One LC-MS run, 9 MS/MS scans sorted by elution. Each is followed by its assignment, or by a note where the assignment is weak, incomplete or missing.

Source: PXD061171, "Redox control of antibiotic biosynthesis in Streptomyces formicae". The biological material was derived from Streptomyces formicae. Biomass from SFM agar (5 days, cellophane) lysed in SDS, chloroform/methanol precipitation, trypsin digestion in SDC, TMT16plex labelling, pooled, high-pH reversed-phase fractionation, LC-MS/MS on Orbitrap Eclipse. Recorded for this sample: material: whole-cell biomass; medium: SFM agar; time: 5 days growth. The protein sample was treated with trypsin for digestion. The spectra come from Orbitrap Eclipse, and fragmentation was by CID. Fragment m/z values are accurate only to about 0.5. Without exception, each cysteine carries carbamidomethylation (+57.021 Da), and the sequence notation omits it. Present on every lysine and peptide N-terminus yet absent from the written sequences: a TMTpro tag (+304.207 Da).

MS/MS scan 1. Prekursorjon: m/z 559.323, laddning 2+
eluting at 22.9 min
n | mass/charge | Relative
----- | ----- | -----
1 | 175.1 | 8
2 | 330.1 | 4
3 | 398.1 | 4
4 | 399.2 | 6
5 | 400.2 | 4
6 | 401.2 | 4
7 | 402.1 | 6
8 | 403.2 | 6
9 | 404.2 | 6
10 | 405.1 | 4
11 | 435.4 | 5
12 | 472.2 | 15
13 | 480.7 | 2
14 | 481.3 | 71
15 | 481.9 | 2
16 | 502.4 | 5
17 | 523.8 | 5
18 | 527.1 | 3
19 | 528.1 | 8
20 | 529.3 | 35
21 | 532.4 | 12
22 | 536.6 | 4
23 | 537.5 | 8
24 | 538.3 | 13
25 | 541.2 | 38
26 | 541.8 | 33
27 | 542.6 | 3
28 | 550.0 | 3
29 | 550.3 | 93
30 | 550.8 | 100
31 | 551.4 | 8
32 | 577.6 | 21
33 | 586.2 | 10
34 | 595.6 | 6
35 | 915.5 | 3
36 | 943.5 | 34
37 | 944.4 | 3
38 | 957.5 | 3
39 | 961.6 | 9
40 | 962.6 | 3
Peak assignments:
175.1  y1 +R
401.2  y3 +EP
529.3  y4 +Q
586.2  y5 +G
532.4  b2 +AR
943.5  b6
472.2  b6 2+
915.5  a6
550.8  parent-H2O 2+
944.4  b6 isotope
Leading candidate: ARGQEPR (long shot, 25%)

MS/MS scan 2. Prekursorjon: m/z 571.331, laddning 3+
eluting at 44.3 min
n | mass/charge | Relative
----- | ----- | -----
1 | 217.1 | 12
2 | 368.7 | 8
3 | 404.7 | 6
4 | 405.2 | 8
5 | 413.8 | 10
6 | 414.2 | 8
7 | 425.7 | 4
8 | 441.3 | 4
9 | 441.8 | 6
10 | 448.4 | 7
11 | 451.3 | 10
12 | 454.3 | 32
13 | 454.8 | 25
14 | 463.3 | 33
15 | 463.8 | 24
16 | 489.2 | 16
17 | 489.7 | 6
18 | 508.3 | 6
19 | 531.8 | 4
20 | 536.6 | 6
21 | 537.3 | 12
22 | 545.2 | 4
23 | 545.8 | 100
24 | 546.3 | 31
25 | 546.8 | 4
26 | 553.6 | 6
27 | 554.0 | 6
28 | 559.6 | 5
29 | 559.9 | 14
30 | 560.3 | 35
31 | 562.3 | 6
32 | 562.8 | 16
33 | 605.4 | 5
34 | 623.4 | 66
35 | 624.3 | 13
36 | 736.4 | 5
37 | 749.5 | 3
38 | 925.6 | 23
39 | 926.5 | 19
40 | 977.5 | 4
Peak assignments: no assignments
Leading candidate: none found

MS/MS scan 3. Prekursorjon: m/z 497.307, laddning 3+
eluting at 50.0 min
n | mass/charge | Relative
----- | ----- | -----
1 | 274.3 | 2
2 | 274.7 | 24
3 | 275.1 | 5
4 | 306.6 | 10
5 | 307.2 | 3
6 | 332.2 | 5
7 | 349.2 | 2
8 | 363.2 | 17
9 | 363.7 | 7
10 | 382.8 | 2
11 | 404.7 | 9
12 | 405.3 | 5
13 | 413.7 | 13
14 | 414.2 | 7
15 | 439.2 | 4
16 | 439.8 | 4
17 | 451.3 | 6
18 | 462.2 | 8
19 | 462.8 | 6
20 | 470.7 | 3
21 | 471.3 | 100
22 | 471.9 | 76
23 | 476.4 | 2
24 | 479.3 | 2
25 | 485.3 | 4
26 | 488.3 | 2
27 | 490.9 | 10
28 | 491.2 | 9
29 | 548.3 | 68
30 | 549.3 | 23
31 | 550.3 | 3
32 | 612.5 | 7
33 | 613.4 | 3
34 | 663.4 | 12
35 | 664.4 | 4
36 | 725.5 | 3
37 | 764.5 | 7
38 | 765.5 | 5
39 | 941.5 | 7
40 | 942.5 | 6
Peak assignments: no assignments
Leading candidate: none found

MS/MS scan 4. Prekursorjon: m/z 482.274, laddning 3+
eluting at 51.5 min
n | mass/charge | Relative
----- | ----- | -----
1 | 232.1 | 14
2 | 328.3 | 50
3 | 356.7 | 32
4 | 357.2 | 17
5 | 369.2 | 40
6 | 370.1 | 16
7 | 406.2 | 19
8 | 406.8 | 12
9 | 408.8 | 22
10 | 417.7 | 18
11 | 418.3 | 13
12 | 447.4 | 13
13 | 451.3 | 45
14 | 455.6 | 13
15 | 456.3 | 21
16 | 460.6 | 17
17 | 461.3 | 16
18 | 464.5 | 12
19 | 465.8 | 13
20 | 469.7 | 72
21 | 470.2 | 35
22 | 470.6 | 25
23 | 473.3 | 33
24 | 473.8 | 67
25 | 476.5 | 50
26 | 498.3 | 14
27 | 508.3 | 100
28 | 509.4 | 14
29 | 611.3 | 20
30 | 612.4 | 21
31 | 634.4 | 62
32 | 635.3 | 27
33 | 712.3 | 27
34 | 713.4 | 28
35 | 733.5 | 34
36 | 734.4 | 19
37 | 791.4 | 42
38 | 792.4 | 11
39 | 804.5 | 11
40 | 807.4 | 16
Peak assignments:
712.3  y6
356.7  y6 2+
406.2  y7 2+ +V
634.4  b3 +VET
733.5  b4 +V
476.5  parent-H2O 3+
635.3  b3 isotope
734.4  b4 isotope
Leading candidate: VETVERHLSA (long shot, 35%)

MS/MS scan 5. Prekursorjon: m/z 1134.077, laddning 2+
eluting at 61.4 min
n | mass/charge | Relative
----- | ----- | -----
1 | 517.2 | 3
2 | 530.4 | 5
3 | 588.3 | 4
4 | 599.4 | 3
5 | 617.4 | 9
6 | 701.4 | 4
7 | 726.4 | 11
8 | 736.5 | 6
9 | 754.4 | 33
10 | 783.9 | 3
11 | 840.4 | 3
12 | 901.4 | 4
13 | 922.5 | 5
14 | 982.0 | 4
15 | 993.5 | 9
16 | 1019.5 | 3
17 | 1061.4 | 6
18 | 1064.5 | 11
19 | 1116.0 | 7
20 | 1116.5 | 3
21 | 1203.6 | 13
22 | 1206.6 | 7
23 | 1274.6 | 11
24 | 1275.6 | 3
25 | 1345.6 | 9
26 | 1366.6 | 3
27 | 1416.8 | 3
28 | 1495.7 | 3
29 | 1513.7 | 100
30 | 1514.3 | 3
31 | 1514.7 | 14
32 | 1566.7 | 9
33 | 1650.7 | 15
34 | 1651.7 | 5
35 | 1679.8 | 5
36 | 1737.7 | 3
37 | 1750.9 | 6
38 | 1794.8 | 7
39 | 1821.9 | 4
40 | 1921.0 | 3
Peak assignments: no assignments
Leading candidate: unknown

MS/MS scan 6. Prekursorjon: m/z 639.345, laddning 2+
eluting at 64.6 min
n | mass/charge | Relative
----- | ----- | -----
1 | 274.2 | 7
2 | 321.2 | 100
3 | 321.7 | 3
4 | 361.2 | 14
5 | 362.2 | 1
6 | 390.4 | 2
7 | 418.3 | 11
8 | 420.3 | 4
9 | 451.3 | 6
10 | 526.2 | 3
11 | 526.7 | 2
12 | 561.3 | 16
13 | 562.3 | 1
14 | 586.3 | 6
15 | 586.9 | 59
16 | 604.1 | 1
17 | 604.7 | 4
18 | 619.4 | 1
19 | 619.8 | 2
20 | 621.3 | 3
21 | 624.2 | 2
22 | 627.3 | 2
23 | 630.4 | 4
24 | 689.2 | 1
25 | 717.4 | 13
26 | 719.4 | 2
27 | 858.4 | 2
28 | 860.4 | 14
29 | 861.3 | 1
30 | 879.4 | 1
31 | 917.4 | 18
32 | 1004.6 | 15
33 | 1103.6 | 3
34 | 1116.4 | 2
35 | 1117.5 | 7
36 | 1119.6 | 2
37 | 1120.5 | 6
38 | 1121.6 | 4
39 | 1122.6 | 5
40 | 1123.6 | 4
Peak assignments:
361.2  y2 +WR
561.3  y4 +AE
860.4  y7 +PSD
418.3  b1 +L
717.4  b4 +PSD
917.4  b6 +AE
1103.6  b7 +W
390.4  a1
630.4  parent-H2O 2+
362.2  y2 isotope
562.3  y4 isotope
861.3  y7 isotope
Leading candidate: LPSDAEWR (toss-up, 55%)

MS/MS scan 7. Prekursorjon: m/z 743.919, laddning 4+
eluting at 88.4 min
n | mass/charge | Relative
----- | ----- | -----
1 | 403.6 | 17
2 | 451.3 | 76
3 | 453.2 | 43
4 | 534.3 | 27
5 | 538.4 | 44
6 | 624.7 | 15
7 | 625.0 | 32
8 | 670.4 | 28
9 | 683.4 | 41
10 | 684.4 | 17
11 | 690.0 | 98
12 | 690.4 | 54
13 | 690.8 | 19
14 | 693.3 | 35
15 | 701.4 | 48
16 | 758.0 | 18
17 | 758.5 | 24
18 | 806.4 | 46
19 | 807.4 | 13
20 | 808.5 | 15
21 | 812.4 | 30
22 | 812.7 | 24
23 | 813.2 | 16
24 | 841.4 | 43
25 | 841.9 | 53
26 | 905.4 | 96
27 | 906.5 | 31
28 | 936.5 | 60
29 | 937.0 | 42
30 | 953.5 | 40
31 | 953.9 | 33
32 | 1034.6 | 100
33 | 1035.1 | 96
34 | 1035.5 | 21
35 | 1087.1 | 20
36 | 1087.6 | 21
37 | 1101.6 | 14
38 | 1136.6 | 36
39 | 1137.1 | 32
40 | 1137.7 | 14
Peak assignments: no assignments
Leading candidate: no confident match

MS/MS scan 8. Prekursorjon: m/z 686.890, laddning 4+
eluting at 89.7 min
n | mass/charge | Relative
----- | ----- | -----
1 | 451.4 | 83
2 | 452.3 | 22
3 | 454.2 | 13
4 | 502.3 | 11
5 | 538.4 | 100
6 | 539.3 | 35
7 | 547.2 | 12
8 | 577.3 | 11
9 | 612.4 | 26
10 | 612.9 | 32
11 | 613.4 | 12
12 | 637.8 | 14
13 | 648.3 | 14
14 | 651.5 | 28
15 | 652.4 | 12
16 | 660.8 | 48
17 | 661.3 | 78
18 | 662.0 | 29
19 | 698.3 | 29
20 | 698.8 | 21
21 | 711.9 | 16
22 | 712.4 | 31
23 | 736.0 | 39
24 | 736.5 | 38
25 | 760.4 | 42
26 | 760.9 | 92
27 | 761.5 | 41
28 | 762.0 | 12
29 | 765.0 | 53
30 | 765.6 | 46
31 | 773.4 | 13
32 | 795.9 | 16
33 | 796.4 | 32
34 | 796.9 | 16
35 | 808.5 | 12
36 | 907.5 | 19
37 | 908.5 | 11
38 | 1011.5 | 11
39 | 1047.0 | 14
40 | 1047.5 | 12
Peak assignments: no assignments
Leading candidate: not identified

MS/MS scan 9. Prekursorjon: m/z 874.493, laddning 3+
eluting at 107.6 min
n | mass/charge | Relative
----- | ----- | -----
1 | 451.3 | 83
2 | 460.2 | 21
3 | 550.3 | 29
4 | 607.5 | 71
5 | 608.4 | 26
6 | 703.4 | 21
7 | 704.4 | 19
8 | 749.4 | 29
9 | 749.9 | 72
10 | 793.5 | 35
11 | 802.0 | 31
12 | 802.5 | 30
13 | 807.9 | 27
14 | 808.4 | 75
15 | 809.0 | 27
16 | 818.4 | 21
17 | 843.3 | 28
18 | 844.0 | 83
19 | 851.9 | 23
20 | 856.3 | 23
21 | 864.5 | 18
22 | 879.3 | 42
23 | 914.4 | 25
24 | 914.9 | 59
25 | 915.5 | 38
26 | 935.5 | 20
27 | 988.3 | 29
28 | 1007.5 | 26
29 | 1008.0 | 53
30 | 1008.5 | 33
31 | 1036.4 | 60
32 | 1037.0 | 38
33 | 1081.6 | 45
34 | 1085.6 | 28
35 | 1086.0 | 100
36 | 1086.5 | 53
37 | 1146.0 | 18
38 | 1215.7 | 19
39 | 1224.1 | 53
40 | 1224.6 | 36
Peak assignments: no assignments
Leading candidate: unknown